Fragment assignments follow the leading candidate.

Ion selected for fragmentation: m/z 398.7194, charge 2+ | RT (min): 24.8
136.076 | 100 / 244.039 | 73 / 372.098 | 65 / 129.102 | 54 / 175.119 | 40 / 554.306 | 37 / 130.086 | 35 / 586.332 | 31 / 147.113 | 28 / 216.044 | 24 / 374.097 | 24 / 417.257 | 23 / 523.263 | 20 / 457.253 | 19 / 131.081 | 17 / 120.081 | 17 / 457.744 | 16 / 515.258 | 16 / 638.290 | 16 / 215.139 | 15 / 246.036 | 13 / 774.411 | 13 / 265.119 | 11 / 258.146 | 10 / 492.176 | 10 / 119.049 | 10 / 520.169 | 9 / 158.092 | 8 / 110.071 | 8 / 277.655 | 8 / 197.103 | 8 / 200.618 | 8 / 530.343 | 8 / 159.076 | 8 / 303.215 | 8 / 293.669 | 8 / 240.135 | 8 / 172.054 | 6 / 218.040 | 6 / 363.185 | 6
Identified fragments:
mz,ion
175.119,y1 +R
200.618,y4++ +PGA
457.253,y5 +G
554.306,y6 +P
277.655,y6++
158.092,y1-NH3
215.139,a2
Match: IEPGPGAR
Confidence in the match: 0.95
Error: +0.4 ppm
Intensity explained: 16%
Source protein: 3-phosphoshikimate 1-carboxyvinyltransferase (aroA, P9WPY5)
Position in protein: 82-89
Precursor neutral mass: 795.424 Da
Order not shown by the fragments: I1-E2, P5-A7

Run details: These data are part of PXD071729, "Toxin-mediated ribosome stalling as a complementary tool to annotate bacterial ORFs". Derived from Mycobacterium tuberculosis H37Rv. Proteins were proteolysed with trypsin. Analysis was carried out on Orbitrap Eclipse.